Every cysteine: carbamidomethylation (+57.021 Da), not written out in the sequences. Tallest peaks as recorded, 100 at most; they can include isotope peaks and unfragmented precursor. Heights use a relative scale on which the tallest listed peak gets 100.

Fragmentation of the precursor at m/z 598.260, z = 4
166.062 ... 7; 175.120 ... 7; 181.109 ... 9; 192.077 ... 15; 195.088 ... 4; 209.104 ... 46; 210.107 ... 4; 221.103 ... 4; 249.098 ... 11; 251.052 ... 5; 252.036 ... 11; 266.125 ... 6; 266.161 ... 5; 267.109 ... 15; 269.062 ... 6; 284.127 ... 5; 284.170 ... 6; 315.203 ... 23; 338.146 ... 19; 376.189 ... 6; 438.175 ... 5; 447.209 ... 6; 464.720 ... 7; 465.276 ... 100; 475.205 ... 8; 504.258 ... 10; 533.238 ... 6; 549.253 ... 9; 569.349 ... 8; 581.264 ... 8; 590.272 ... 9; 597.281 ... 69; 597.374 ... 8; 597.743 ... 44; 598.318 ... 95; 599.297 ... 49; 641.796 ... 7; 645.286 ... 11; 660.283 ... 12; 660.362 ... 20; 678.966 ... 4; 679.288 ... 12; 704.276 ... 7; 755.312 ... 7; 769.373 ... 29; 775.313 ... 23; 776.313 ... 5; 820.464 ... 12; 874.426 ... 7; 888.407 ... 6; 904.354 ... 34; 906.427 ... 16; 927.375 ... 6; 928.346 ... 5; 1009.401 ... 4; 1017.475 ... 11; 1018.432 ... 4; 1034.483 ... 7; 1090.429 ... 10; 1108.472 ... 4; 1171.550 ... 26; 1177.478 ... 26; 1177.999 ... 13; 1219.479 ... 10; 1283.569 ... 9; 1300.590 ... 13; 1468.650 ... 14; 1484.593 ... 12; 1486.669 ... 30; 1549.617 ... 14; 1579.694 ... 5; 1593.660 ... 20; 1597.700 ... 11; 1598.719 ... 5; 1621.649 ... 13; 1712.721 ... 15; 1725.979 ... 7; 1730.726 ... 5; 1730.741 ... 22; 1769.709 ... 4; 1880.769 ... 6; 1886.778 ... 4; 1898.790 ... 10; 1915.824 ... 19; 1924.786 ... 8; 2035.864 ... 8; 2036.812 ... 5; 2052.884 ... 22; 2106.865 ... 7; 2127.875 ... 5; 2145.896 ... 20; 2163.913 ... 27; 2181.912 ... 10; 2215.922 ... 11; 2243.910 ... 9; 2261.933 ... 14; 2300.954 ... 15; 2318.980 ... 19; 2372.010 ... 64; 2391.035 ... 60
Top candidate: AHEHGQDEWEHQHHQYGHK, very strong
PTMs: none; Explained intensity: 44%; Protein: Fetuin B (fetub, E7FE90); Location: 352-370; Precursor neutral mass: 2389.011 Da
Matched peaks: a2 at 181.109; internal HG at 195.088; b2 at 209.104; b2 isotope at 210.107; internal HE-H2O at 249.098; internal HQ at 266.125; y2-H2O at 266.161; internal HE at 267.109; y2 at 284.170; b3 at 338.146; internal HGQD at 438.175; a4 at 447.209; b4 at 475.205; y4 at 504.258; y10-H2O^2 at 641.796; b6 at 660.283; y6 at 769.373; b7 at 775.313; b7 isotope at 776.313; b8 at 904.354; y7 at 906.427; y8-NH3 at 1017.475; y16-NH3^2 at 1018.432; y8 at 1034.483; b9 at 1090.429; y9 at 1171.550; b10 at 1219.479; y10-NH3 at 1283.569; y10 at 1300.590; y11-H2O at 1468.650; b12 at 1484.593; y11 at 1486.669; a13 at 1593.660; y12-H2O at 1597.700; b13 at 1621.649; y13-H2O at 1712.721; y13 at 1730.741; b15 at 1886.778; y15-NH3 at 1898.790; y15 at 1915.824; y16-NH3 at 2035.864; y16 at 2052.884; b17 at 2106.865; y17-H2O at 2163.913; y17 at 2181.912; a18 at 2215.922; b18 at 2243.910; y18-H2O at 2300.954; y18 at 2318.980

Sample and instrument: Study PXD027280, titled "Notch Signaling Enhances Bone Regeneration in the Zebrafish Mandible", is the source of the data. Sample from Danio rerio. The study asks how Notch signaling affects bone regeneration after mandibular injury in zebrafish, using pharmacological Notch inhibition and conditional transgenic Notch stimulation. Proteomics of the regenerating mandible tissue was used to examine how Notch shapes the metabolic landscape of the callus. Homogenized mandible tissue protein (200 µg) digested by FASP with LysC and trypsin, C18 desalted; nanoUPLC 180 min reversed-phase gradient on Q Exactive HF, positive ESI, Top15 data-dependent HCD. Sample details: material: regenerating mandible tissue. The protease here was trypsin. The data come from Q Exactive HF. Fragment peaks have been charge-reduced to 1+ wherever their charge could be determined.